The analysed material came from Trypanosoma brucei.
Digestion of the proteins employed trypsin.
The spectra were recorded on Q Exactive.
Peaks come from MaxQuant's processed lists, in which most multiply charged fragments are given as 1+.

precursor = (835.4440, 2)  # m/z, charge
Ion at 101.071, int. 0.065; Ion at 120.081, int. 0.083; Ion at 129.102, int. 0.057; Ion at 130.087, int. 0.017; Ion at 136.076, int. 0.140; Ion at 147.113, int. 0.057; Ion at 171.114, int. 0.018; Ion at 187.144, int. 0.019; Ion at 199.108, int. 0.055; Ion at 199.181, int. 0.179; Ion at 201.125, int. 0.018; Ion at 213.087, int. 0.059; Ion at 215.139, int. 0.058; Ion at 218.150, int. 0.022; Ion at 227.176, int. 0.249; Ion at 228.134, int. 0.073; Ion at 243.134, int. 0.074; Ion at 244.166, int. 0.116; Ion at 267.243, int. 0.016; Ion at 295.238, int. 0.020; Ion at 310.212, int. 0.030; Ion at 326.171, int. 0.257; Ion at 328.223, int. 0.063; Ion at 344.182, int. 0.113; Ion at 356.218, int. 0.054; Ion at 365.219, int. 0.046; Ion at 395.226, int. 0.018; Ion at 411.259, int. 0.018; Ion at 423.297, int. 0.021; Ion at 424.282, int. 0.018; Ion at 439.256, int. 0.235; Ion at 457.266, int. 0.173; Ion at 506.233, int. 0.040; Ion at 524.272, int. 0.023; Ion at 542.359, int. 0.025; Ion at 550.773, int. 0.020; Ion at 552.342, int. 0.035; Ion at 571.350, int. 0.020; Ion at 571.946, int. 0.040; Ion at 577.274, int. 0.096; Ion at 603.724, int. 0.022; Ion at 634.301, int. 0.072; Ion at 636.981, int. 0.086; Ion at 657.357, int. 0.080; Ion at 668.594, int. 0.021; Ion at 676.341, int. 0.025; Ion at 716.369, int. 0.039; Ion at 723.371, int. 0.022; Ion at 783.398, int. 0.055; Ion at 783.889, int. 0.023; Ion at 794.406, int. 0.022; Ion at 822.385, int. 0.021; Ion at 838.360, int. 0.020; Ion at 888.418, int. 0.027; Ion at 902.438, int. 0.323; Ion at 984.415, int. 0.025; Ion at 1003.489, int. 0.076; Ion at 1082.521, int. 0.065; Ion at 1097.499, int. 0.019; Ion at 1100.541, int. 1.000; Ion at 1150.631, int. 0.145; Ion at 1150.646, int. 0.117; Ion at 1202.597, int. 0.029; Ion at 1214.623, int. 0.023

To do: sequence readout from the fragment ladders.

The neutral mass calculated from the precursor m/z 835.4440 and charge 2+ is 1668.873 Da.

y ladder from the C-terminus, baseline water + proton = 19.018:
y1 147.113: +128.095 = K
y ion 506.233: +359.120 = a stretch of undetermined residues
y ion 577.274: +71.041 = A
y ion 676.341: +99.067 = V
y ion 902.438: +226.097 = tentatively E + P, order unknown
y ion 1003.489: +101.051 = T
y ion 1100.541: +97.052 = P
MH+ minus the last y ion: 569.34 = a stretch of undetermined residues

The b-ion series, read from the N-terminus, with a start of 1.007 (one proton):
b2 227.176: +226.169 = a mass that would fit L/I + L/I
b3 356.218: +129.042 = E
b4 457.266: +101.048 = T

b 457.266 plus y 1100.541 differs from the neutral mass plus two protons by 113.08 = L/I

That gives [gap 226.169]ETLPT[gap 226.097]VA[gap 359.120]K; these steps do not settle the rest. Each L may be isoleucine.

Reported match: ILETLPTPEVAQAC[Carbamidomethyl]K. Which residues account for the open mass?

- IL: calculated 226.168, observed 226.169
- PE: calculated 226.095, observed 226.097
- QAC[Carbamidomethyl]: calculated 359.126, observed 359.120
Calculated mass 1668.876 Da; observed 1668.873 Da.

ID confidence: confident
Ions assigned: 101.071 [imm. Q]; 129.102 [y1-H2O]; 130.087 [y1-NH3]; 147.113 [y1]; 171.114 [internal-VA]; 187.144 [internal-TL-CO]; 199.108 [internal-PT]; 199.181 [a2]; 215.139 [internal-TL]; 227.176 [b2]; 243.134 [internal-LE]; 326.171 [internal-PEV]; 328.223 [a3]; 344.182 [internal-LET]; 356.218 [b3]; 439.256 [b4-H2O]; 457.266 [b4]; 506.233 [y4]; 524.272 [internal-PTPEV]; 550.773 [y10++]; 552.342 [b5-H2O]; 577.274 [y5]; 676.341 [y6]; 902.438 [y8]; 1003.489 [y9]; 1082.521 [y10-H2O]; 1100.541 [y10]